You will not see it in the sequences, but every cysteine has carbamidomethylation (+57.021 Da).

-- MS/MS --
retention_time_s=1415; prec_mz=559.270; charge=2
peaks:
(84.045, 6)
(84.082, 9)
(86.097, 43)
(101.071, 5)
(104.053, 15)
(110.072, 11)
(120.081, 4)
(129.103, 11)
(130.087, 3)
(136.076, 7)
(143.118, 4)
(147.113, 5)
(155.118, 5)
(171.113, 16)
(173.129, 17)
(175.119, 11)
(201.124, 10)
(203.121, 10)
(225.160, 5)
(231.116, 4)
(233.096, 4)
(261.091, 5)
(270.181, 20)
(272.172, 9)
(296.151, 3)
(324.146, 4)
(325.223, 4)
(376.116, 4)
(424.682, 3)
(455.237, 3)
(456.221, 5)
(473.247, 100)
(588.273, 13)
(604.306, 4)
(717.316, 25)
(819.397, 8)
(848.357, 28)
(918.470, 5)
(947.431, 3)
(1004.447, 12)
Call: LGVMEDPSNR
Assignment confidence: near certain
PTMs: none | Formula: C45H76N14O17S | Monoisotopic mass: 1116.5234 Da | Bond coverage: 7 of 9 | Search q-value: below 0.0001 | Order not shown by the fragments: P7-N9
Assigned peaks: 175.119: y_1+, 473.247: y_4+, 588.273: y_5+, 717.316: y_6+, 848.357: y_7+, 424.682: y_7++, 947.431: y_8+, 1004.447: y_9+, 171.113: b_2+, 270.181: b_3+, 455.237: y_4-H2O+, 456.221: y_4-NH3+, 143.118: a_2+, 203.121: internal VM-CO, 231.116: internal VM, 233.096: internal ME-CO, 261.091: internal ME, 376.116: internal MED, 84.045: imm. E-H2O, 86.097: imm. L/I, 104.053: imm. M

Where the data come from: The sample was digested using trypsin. Fragment ions were generated by HCD.